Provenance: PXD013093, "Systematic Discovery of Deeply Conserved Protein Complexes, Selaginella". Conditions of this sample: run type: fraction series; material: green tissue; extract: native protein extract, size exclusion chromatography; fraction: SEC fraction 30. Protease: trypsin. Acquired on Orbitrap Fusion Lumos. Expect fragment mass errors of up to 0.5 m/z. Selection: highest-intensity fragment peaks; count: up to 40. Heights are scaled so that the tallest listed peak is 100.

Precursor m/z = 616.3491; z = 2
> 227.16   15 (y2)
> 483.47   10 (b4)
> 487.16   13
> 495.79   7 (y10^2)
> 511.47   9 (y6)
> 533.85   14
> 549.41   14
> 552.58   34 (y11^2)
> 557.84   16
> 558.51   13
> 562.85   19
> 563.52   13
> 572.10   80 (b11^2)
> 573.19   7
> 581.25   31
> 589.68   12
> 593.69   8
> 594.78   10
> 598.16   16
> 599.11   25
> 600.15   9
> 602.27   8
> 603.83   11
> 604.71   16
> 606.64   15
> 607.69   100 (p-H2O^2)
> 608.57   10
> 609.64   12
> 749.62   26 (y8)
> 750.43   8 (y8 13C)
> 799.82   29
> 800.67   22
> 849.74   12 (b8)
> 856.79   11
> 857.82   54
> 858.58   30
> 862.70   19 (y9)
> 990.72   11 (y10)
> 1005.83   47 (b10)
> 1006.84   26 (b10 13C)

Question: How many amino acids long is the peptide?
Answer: Residue count: 12.

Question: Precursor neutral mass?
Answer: Multiplying (m/z − 1.00728) by 2 gives a neutral mass of 1230.684 Da.

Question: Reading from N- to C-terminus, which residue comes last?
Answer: Alanine, i.e. A.

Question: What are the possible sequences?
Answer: KLQLHTGAGVHA
Chance of being right: 99%
Other candidates: -

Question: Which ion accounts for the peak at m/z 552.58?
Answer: The ion observed at m/z 552.58 is y11^2. It represents the last 11 residues (LQLHTGAGVHA), charge 2+.

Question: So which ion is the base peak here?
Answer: The signal at m/z 607.69 corresponds to p-H2O^2, namely the whole peptide after loss of water.